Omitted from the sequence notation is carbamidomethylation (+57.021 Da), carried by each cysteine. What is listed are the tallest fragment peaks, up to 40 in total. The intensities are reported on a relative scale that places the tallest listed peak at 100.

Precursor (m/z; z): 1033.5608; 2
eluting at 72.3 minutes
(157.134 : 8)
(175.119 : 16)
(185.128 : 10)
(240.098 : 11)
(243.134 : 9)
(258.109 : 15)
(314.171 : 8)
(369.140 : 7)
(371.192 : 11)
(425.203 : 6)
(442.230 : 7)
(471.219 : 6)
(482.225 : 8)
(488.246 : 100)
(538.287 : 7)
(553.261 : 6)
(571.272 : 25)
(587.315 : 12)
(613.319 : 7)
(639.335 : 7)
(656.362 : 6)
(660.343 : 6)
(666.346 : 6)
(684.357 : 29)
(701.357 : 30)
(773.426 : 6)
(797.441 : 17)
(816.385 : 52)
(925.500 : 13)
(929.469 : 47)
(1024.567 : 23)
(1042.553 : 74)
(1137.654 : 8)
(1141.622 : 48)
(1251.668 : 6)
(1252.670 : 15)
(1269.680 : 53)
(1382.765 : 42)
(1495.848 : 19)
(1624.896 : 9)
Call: ALEQELLQVLIDNVPSER
Chance of being right: 99%
PTMs: none | Elemental formula: C90H152N24O31 | Matched intensity: 92% | Cleavages seen: 14 of 17 | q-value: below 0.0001 | Observed mass: 2065.107 Da
Peak assignments:
157.13 a2+
175.12 y1+
185.13 b2+
240.10 int. EQ-H2O
243.13 int. LE
258.11 int. EQ
314.17 b3+
371.19 int. LEQ
425.20 b4-NH3+
442.23 b4+
471.22 y4-NH3+
488.25 y4+
553.26 b5-H2O+
571.27 b5+
587.32 y5+
656.36 a6+
666.35 b6-H2O+
684.36 b6+
701.36 y6+
797.44 b7+
816.39 y7+
925.50 b8+
929.47 y8+
1024.57 b9+
1042.55 y9+
1137.65 b10+
1141.62 y10+
1251.67 y11-H2O+
1269.68 y11+
1382.77 y12+
1495.85 y13+
1624.90 y14+

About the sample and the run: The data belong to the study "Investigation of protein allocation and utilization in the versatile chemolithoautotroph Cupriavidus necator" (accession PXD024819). Species sampled: Cupriavidus necator H16. Proteins were digested with trypsin. Acquisition details: instrument Q Exactive HF, fragmentation HCD.